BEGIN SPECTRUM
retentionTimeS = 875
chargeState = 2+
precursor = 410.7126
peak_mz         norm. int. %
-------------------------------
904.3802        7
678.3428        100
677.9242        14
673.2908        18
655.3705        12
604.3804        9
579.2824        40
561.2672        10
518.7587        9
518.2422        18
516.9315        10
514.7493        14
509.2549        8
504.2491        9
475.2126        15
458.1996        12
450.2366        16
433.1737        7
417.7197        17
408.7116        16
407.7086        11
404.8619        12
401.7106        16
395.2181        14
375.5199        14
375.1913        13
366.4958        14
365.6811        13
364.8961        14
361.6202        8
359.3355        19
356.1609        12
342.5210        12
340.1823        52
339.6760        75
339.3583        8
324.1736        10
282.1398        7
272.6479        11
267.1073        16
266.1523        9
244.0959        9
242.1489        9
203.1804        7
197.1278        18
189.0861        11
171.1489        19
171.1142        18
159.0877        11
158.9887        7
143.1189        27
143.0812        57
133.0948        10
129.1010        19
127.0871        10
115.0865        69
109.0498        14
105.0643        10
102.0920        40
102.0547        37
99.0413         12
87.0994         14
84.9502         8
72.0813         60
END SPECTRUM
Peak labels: 450.24 [y4], 579.28 [y5 +E], 678.34 [y6 +V], 339.68 [y6(2+)], 375.19 [y7(2+) +A], 143.08 [b2 +AA], 242.15 [b3 +V], 129.10 [y1-H2O], 561.27 [y5-H2O], 115.09 [a2], 401.71 [precursor-H2O(2+)], 433.17 [internal EAMT], 72.08 [imm. V], 102.05 [imm. E]
Call: AAVEAMTK
Confidence: 90%
PTMs: none | Formula: C34H61N9O12S | Precursor mass error: -6.6 ppm | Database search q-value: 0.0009

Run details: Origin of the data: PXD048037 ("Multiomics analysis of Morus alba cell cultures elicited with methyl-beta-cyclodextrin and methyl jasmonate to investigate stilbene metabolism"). This sample is of Morus alba origin. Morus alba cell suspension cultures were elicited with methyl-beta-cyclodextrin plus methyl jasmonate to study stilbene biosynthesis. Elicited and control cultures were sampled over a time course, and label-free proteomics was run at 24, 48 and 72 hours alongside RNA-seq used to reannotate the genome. The digest was prepared with trypsin. Fragmentation was carried out by CID, with 6550 iFunnel Q-TOF LC/MS as the instrument.